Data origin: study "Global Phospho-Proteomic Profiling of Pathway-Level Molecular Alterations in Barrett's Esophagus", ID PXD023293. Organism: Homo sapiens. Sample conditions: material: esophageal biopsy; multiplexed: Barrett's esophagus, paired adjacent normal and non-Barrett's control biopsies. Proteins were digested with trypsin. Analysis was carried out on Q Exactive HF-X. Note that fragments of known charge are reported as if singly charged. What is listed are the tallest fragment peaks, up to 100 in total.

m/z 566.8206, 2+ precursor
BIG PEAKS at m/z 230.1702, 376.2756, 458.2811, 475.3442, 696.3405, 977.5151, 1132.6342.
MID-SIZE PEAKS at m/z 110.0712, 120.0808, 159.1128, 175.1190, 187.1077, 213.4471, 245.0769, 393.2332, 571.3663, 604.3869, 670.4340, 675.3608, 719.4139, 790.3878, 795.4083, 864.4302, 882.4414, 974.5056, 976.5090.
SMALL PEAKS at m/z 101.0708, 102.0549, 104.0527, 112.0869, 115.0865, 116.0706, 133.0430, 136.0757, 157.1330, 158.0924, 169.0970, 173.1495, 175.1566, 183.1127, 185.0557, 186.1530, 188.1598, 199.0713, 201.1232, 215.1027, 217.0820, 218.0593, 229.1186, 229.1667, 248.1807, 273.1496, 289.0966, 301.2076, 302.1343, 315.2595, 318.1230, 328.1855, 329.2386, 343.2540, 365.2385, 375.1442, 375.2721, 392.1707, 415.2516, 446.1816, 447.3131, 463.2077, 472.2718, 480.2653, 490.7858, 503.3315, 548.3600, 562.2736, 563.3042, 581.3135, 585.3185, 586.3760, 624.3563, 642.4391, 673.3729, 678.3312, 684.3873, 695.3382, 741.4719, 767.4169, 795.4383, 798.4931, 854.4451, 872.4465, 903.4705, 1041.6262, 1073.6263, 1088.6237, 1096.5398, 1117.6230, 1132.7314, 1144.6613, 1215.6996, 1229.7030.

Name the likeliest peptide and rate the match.
1. (tmt)-LDIVAGC(cam)R - 0.99

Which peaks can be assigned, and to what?
112.0869 (imm R-NH3); 133.0430 (imm C(cam)); 158.0924 (y1-NH3); 175.1190 (y1); 230.1702 (cleaved tag); 315.2595 (a1); 318.1230 (y2-NH3); 343.2540 (b1); 375.1442 (y3-NH3); 392.1707 (y3); 446.1816 (y4-NH3); 458.2811 (b2); 463.2077 (y4); 562.2736 (y5); 571.3663 (b3); 642.4391 (a4); 670.4340 (b4); 675.3608 (y6); 741.4719 (b5); 790.3878 (y7); 798.4931 (b6); 1132.6342 (precursor)